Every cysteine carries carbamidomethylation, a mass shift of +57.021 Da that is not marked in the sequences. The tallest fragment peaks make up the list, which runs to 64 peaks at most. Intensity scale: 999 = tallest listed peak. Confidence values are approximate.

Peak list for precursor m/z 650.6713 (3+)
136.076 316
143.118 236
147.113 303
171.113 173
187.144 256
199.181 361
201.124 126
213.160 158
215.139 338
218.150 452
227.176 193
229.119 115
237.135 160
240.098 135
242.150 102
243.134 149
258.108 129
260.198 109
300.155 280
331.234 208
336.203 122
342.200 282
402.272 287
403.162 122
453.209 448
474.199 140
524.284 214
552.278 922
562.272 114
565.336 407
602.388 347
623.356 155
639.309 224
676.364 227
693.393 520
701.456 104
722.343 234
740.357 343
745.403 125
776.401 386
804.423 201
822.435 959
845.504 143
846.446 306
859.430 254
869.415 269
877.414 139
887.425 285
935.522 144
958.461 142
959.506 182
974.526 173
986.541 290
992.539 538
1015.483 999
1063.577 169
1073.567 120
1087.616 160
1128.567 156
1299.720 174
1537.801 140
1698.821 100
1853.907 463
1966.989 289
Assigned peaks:
mz,ion
147.113,y1 +K
218.150,y2 +A
331.234,y3 +I
402.272,y4 +A
565.336,y5 +Y
693.393,y6 +Q
822.435,y7 +E
935.522,y8 +L
992.539,y9 +G
1063.577,y10 +A
215.139,b2 +LT
639.309,b6
740.357,b7 +T
887.425,b8 +F
958.461,b9 +A
1015.483,b10 +G
1128.567,b11 +L
201.124,y2-NH3
676.364,y6-NH3
804.423,y7-H2O
974.526,y9-H2O
859.430,y16-H2O²⁺
722.343,b7-H2O
869.415,b8-H2O
187.144,a2
143.118,int. GL-CO
171.113,int. GL
240.098,int. EQ-H2O
242.150,int. AGL
243.134,int. LE
258.108,int. EQ
300.155,int. GLE
136.076,Imm-Y
Top hit: LTSHAETFAGLEQYAIAK, firm
Theoretical neutral mass: 1948.9894 Da | Bonds covered: 13 of 17 | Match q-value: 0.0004 | Species: Nematostella vectensis | Order not shown by the fragments: L1-T2, S3-E6

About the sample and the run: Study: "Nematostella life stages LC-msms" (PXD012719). In terms of species, the sample is from Nematostella vectensis. Proteins were digested with trypsin. Spectra were acquired on Q Exactive. Where isotope peaks gave a fragment's charge, it was converted to its singly charged m/z.